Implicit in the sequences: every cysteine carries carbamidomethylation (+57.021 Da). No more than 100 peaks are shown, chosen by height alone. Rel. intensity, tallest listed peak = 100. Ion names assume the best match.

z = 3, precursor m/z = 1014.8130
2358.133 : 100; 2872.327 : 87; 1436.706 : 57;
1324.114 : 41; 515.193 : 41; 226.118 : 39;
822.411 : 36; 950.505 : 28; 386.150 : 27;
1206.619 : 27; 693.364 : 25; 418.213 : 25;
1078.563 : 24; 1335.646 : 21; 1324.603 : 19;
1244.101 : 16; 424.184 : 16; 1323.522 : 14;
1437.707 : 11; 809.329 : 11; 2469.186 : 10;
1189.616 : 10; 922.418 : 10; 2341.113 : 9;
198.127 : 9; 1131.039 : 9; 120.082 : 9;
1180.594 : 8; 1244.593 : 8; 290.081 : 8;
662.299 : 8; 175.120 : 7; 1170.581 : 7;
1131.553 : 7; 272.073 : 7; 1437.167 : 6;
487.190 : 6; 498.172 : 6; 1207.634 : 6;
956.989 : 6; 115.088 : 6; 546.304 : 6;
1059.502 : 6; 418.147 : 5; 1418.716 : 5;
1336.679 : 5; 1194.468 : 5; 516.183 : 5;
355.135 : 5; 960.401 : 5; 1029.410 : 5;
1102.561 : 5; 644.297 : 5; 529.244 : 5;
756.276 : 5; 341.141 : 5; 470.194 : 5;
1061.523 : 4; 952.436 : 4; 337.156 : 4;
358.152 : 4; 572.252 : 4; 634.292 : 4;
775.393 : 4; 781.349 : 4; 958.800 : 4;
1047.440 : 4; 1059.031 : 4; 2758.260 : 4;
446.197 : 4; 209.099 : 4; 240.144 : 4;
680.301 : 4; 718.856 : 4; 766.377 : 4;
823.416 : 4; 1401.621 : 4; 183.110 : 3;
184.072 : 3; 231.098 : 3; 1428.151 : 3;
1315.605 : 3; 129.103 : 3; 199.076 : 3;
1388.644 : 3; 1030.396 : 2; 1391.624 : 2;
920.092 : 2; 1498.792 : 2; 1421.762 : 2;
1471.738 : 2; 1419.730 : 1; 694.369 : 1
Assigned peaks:
* 175.120 = y1 +R
* 546.304 = y5
* 693.364 = y6 +F
* 822.411 = y7 +E
* 950.505 = y8 +K
* 1078.563 = y9 +Q
* 1206.619 = y10 +Q
* 1335.646 = y11 +E
* 1436.706 = y12 +T
* 718.856 = y12 2+
* 775.393 = y13 2+ +L
* 956.989 = y16 2+ +SFE
* 1059.031 = y18 2+ +GF
* 1131.039 = y20 2+ +GS
* 2358.133 = y21 +P
* 1244.101 = y22 2+ +E
* 1324.114 = y23 2+ +C
* 2872.327 = y25 +PQ
* 1061.523 = y9-NH3
* 1189.616 = y10-NH3
* 1418.716 = y12-H2O
* 2341.113 = y21-NH3
* 1170.581 = y21-H2O 2+
* 2469.186 = y22-H2O
* 1315.605 = y23-NH3 2+
* 2758.260 = y24-NH3
* 1428.151 = y25-NH3 2+
* 226.118 = internal-PQ
* 231.098 = internal-TE
* 290.081 = internal-CE
* 386.150 = internal-PQC
* 515.193 = internal-PQCE
* 120.082 = Imm-F
* 694.369 = y6 13C
* 823.416 = y7 13C
* 1244.593 = y22 2+ 13C
* 1419.730 = y12-H2O 13C
* 1437.707 = y12 13C
ID: AVPQCEPGSGFSFELTEQQKEFQATAR
Confidence in the match: 0.99
Backbone bonds with an ion: 17 of 26; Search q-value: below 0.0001; Observed mass: 3041.417 Da

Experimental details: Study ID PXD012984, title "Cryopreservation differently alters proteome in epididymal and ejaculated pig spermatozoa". In terms of species, the sample is from Sus scrofa domesticus. The protease used was trypsin. Measurements were performed with TripleTOF 5600 as the instrument.